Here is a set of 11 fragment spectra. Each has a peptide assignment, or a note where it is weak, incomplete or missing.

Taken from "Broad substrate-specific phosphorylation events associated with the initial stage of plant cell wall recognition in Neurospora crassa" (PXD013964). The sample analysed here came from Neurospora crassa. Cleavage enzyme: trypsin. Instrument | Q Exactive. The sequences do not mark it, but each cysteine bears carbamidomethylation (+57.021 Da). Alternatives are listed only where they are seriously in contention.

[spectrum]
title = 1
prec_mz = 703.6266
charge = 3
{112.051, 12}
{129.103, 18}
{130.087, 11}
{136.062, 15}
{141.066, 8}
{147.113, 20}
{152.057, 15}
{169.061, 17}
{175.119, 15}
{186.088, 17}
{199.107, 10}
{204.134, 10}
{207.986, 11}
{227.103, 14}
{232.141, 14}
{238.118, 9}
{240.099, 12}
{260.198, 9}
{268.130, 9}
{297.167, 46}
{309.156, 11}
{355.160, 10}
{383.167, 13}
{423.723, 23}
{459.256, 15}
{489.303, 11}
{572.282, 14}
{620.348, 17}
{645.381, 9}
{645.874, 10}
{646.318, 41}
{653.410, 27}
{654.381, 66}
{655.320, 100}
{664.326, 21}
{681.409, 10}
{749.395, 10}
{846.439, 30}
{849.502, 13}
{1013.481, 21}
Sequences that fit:
1) TNSYAGSVNGLNGDGAAS[Phospho]MSR: 0.25
2) TNSY[Phospho]AGSVNGLNGDGAASMSR: 0.10
3) TNSYAGSVNGLNGDGAASMS[Phospho]R: 0.10
4) T[Phospho]NSYAGSVNGLNGDGAASMSR: 0.05
Precursor neutral mass: 2107.858 Da
Fragment assignments (top candidate): {"175.12": "y1"}

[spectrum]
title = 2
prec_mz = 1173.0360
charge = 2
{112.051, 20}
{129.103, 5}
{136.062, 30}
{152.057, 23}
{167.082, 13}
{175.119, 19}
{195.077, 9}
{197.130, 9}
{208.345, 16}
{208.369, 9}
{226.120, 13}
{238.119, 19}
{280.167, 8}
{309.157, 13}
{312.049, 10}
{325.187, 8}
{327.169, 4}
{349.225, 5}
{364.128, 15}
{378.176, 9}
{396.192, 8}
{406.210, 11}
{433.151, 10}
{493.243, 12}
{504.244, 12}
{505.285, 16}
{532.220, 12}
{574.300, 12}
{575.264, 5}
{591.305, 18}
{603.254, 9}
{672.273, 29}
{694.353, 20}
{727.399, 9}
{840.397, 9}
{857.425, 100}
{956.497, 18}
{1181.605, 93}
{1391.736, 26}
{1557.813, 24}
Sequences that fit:
1) VPS[Phospho]PAASPS[Phospho]PIPQVPQQSGGQR: 0.65
2) VPS[Phospho]PAAS[Phospho]PSPIPQVPQQSGGQR: 0.30
From protein: MIF4G domain-containing protein (NCU07868, U9WGE0); Position in protein: 149-170; Precursor neutral mass: 2344.057 Da
Fragment assignments (top candidate): {"175.12": "y1", "197.13": "b2", "226.12": "internal PQ", "325.19": "internal PQV", "327.17": "internal PAAS", "364.13": "b3", "433.15": "internal PS[Phospho]PA", "505.29": "b6-H3PO4", "532.22": "b5", "575.26": "a6", "591.31": "y11(2+)", "603.25": "b6", "672.27": "b7-H2O", "840.40": "y8-NH3", "857.43": "y8", "956.50": "y9", "1181.61": "y11", "1391.74": "y13", "1557.81": "y15-H3PO4"}

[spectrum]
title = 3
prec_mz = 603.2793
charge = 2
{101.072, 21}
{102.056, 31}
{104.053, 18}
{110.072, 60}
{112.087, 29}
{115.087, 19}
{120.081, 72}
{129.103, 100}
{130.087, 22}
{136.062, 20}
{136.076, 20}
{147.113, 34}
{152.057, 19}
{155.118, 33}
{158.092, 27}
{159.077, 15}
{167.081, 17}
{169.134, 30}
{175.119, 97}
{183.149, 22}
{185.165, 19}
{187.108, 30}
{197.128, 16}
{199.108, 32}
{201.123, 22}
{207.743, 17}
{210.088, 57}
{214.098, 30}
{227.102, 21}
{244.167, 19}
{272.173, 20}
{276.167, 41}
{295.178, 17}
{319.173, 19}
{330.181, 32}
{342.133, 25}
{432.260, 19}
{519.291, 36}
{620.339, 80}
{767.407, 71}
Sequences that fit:
1) GTS[Phospho]LFTSISGR: 0.95
2) GT[Phospho]SLFTSISGR: 0.05
PTMs: phosphorylation on S3; Monoisotopic mass: 1204.5489 Da; Mass error: -4.0 ppm; Matched intensity: 35%; Bond coverage: 7 of 10; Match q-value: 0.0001; From protein: Uncharacterized protein (NCU16802, V5IQ79); Position in protein: 66-76; Precursor neutral mass: 1204.544 Da
Fragment assignments (top candidate): {"112.09": "Imm-R-NH3", "120.08": "Imm-F", "158.09": "y1-NH3", "159.08": "b2", "175.12": "y1", "319.17": "y3", "432.26": "y4", "519.29": "y5", "620.34": "y6", "767.41": "y7"}

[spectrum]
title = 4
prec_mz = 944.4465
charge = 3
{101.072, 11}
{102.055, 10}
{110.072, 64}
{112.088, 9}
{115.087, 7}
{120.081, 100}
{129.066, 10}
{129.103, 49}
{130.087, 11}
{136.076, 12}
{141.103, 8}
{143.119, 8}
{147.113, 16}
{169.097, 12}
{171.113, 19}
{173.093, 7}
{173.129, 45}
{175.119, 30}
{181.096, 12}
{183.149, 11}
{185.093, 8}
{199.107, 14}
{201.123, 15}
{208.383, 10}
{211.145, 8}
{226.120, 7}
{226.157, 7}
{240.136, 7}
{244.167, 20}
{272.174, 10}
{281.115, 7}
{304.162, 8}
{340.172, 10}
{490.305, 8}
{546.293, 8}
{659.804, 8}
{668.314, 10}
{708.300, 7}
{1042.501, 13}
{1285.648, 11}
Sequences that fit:
1) RNS[Phospho]GGTIGTNHNSGLPYTSAGNTHLPK: 0.30
2) RNSGGT[Phospho]IGTNHNSGLPYTSAGNTHLPK: 0.10
3) RNSGGTIGTNHNS[Phospho]GLPYTSAGNTHLPK: 0.10
4) RNSGGTIGT[Phospho]NHNSGLPYTSAGNTHLPK: 0.05
Precursor neutral mass: 2830.318 Da
Fragment assignments (top candidate): {"110.07": "Imm-H", "112.09": "Imm-R-NH3", "129.10": "y1-H2O", "130.09": "y1-NH3", "136.08": "Imm-Y", "147.11": "y1", "226.16": "y2-H2O", "244.17": "y2", "340.17": "b3-H3PO4", "668.31": "b14-H3PO4(2+)", "708.30": "b14-H2O(2+)", "1285.65": "y12"}

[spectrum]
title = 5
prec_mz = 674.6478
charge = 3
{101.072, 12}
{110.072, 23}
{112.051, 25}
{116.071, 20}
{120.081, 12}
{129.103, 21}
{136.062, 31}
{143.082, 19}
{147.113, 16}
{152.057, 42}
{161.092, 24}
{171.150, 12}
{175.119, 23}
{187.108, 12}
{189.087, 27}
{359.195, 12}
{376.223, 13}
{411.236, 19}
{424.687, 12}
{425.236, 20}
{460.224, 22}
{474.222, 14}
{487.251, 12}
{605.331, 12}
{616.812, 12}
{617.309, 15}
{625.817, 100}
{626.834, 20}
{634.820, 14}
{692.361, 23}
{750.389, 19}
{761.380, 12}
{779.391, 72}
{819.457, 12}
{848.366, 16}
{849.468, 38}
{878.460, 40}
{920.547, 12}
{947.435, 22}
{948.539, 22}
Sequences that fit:
1) STVS[Phospho]RPAS[Phospho]VVVSSTQQTK: 0.75
2) ST[Phospho]VSRPAS[Phospho]VVVSSTQQTK: 0.05
3) S[Phospho]TVS[Phospho]RPASVVVSSTQQTK: 0.05
4) S[Phospho]TVSRPAS[Phospho]VVVSSTQQTK: 0.05
From protein: Myb transcription factor (NCU02315, V5ILL9); Position in protein: 949-966; Precursor neutral mass: 2020.922 Da
Fragment assignments (top candidate): {"101.07": "Imm-Q", "116.07": "y2-NH3(2+)", "129.10": "y1-H2O", "147.11": "y1", "161.09": "a2", "189.09": "b2", "359.20": "y3-NH3", "376.22": "y3", "424.69": "b8-H3PO4(2+)", "474.22": "b9-H3PO4(2+)", "487.25": "y4-NH3", "605.33": "y5", "616.81": "b12-H3PO4(2+)", "617.31": "b12-H3PO4(2+) isotope", "692.36": "y6", "761.38": "y7-H2O", "779.39": "y7", "848.37": "b8-H3PO4", "878.46": "y8", "947.44": "b9-H3PO4"}

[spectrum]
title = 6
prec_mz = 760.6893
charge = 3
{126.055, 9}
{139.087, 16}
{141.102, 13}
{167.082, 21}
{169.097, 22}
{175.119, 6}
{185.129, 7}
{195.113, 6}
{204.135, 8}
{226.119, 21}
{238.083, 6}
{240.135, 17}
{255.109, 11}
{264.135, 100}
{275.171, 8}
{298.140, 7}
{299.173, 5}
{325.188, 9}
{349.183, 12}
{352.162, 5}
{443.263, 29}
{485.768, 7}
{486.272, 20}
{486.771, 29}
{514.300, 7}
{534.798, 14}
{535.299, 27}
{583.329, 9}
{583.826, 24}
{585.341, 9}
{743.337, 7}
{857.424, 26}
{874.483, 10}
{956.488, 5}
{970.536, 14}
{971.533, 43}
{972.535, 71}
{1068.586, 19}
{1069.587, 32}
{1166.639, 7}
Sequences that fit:
1) IANPEAYASAAPAAS[Phospho]TEAAPAAGK: 0.60
2) IANPEAYASAAPAAST[Phospho]EAAPAAGK: 0.25
From protein: Large ribosomal subunit protein uL10 (p0, Q96TJ5); Position in protein: 267-290; Precursor neutral mass: 2279.046 Da
Fragment assignments (top candidate): {"185.13": "b2", "204.14": "y2", "275.17": "y3", "299.17": "b3", "349.18": "y8-NH3(2+)", "443.26": "y5", "514.30": "y6", "585.34": "y7"}

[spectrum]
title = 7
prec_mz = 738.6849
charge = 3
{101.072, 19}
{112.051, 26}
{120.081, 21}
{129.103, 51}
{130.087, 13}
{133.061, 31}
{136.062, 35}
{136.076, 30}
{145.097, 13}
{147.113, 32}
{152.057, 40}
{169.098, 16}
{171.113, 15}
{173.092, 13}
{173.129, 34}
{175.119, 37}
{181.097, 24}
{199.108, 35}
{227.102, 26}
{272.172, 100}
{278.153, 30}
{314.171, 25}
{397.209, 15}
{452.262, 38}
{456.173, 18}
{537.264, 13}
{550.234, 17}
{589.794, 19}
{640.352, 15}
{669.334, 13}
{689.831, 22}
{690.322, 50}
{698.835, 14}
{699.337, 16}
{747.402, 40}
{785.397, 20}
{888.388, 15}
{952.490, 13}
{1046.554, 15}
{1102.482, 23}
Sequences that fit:
1) ATNTGRTT[Phospho]PSTPTTPLSSTSR: 0.40
2) ATNTGRTTPST[Phospho]PTTPLSSTSR: 0.15
3) ATNT[Phospho]GRTTPSTPTTPLSSTSR: 0.10
4) ATNTGRT[Phospho]TPSTPTTPLSSTSR: 0.10
Precursor neutral mass: 2213.033 Da
Fragment assignments (top candidate): {"145.10": "a2", "173.09": "b2", "175.12": "y1", "537.26": "y5", "747.40": "y7", "785.40": "b8-H3PO4", "1046.55": "y10"}

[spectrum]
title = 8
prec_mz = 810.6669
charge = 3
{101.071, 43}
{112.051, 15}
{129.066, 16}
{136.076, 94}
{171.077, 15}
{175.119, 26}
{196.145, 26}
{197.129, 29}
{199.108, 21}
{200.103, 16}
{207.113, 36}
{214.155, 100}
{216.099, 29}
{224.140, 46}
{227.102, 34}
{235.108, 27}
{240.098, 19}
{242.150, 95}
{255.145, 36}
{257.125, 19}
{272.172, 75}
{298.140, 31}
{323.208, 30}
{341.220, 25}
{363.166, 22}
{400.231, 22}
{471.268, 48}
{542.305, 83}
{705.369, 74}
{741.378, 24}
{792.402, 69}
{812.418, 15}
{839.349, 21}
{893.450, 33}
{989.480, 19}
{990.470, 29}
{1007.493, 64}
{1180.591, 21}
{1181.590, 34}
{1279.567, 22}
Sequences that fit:
1) YAQQSDYDS[Phospho]DAVNTSYAAQPR: 0.45
2) YAQQS[Phospho]DYDSDAVNTSYAAQPR: 0.45
3) YAQQSDY[Phospho]DSDAVNTSYAAQPR: 0.10
From protein: Uncharacterized protein (NCU16972, V5IM67); Position in protein: 30-50; Precursor neutral mass: 2428.979 Da
Fragment assignments (top candidate): {"101.07": "Imm-Q", "136.08": "Imm-Y", "175.12": "y1", "200.10": "internal AQ", "207.11": "a2", "216.10": "internal QS", "235.11": "b2", "255.15": "y2-NH3", "257.13": "internal QQ", "272.17": "y2", "363.17": "b3", "400.23": "y3", "471.27": "y4", "542.31": "y5", "705.37": "y6", "792.40": "y7", "893.45": "y8", "989.48": "y9-H2O", "990.47": "y9-NH3", "1007.49": "y9"}

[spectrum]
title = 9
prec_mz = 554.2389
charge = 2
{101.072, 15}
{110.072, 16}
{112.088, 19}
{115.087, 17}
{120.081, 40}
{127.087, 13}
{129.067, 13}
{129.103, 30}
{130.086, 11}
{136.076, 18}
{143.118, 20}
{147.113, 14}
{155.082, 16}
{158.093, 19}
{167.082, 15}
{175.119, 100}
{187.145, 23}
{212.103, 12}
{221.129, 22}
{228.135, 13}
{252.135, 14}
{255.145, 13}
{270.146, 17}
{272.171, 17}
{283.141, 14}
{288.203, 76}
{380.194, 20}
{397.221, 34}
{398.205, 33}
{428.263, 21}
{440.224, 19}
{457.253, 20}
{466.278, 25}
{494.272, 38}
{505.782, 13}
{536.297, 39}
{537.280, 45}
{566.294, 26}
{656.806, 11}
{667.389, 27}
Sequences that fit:
1) SSSS[Phospho]LYDLR: 0.45
2) SSS[Phospho]SLYDLR: 0.20
3) SS[Phospho]SSLYDLR: 0.15
4) S[Phospho]SSSLYDLR: 0.10
From protein: COPII coat assembly protein sec16 (sec16, Q9HEC9); Position in protein: 874-882; Precursor neutral mass: 1106.463 Da
Fragment assignments (top candidate): {"112.09": "Imm-R-NH3", "136.08": "Imm-Y", "158.09": "y1-NH3", "175.12": "y1", "288.20": "y2", "566.29": "y4"}

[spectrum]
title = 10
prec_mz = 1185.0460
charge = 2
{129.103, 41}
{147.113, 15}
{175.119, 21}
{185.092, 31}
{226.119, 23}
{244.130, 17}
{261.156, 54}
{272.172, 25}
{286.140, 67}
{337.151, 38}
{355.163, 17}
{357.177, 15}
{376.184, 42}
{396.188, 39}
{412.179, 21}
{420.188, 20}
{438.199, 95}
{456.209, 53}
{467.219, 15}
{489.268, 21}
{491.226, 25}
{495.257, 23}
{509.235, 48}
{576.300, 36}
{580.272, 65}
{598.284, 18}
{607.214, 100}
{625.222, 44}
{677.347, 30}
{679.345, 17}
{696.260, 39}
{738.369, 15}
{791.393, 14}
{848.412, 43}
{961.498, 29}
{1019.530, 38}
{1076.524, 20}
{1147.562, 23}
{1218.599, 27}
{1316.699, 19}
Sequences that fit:
1) [Acetyl]-AATS[Phospho]TAAVDQLAADLGNTSLDNK: 0.90
2) [Acetyl]-AATST[Phospho]AAVDQLAADLGNTSLDNK: 0.10
PTMs: acetylation on the N-terminus and phosphorylation on S4; Monoisotopic mass: 2368.0795 Da; Mass error: -0.9 ppm; Matched intensity: 59%; Bond coverage: 16 of 22; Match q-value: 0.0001; From protein: Polyadenylate-binding protein, cytoplasmic and nuclear (pabp-1, Q7S6N6); Position in protein: 2-24; Precursor neutral mass: 2368.077 Da
Fragment assignments (top candidate): {"129.10": "y1-H2O", "147.11": "y1", "185.09": "b2", "244.13": "y2-NH3", "261.16": "y2", "286.14": "b3", "355.16": "b4-H3PO4", "357.18": "internal DQL", "376.18": "y3", "456.21": "b5-H3PO4", "489.27": "y4", "576.30": "y5", "598.28": "b7-H3PO4", "607.21": "b6-H2O", "625.22": "b6", "677.35": "y6", "696.26": "b7", "791.39": "y7", "848.41": "y8", "961.50": "y9", "1076.52": "y10", "1147.56": "y11", "1218.60": "y12"}

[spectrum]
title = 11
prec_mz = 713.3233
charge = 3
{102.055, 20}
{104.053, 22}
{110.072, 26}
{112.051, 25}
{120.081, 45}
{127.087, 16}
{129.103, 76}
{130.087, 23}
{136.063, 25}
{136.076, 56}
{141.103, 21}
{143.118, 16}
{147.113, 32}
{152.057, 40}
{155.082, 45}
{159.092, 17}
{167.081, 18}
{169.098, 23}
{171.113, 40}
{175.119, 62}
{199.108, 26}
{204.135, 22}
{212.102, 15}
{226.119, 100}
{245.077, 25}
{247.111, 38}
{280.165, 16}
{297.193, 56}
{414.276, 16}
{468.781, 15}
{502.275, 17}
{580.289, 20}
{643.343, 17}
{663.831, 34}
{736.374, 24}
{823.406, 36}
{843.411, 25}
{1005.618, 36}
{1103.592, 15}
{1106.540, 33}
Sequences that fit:
1) TPSS[Phospho]PPRNDPWSAYAQQR: 0.65
2) TPS[Phospho]SPPRNDPWSAYAQQR: 0.20
3) T[Phospho]PSSPPRNDPWSAYAQQR: 0.05
From protein: MFS transporter (NCU09912, Q7S144); Position in protein: 90-107; Precursor neutral mass: 2136.948 Da
Fragment assignments (top candidate): {"136.08": "Imm-Y", "159.09": "Imm-W", "171.11": "a2", "175.12": "y1", "199.11": "b2", "502.28": "y4", "736.37": "y6", "823.41": "y7", "843.41": "y14(2+)", "1106.54": "y9"}